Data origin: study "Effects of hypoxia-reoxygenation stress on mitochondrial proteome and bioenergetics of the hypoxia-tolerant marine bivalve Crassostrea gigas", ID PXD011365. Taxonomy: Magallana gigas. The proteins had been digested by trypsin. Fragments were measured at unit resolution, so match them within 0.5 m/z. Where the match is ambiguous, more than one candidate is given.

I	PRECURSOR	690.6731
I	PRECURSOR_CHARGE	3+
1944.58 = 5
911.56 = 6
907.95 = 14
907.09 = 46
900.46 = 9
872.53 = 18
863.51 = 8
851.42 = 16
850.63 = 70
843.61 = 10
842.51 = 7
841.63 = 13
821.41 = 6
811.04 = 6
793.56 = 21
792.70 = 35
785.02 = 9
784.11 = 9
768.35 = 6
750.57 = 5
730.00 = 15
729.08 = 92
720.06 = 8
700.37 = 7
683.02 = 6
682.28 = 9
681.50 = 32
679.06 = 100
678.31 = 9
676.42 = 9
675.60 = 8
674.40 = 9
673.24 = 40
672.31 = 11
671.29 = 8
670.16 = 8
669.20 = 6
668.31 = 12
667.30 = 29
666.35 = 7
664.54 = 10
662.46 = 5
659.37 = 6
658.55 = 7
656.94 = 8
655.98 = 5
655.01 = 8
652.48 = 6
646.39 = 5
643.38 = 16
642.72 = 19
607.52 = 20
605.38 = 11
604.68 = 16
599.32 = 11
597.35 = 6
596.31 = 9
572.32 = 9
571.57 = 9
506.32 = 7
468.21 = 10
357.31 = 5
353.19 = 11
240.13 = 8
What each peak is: 599.32: y5, 700.37: y6 +T, 900.46: y8 +SL, 571.57: y10^2 +NQ, 607.52: y11^2 +A, 642.72: y12^2 +A, 729.08: y14^2 +AT, 792.70: y15^2 +Q, 850.63: y16^2 +D, 907.09: y17^2 +L, 605.38: y17^3, 720.06: y14-18^2, 784.11: y15-18^2, 841.63: y16-18^2, 240.13: b2-18, 353.19: b3-18, 468.21: b4-18, 596.31: b5-18, 667.30: b6-18, 768.35: b7-18, 911.56: b9-17
Sequence: EQLDQATAANQSLTSDIHK
Confidence: 99%
Competing matches: none
Modifications: none
Molecular formula: C85H140N26O34
Monoisotopic mass: 2069.0025 Da
Precursor mass error: -2.4 ppm
Bond coverage: 10 of 18
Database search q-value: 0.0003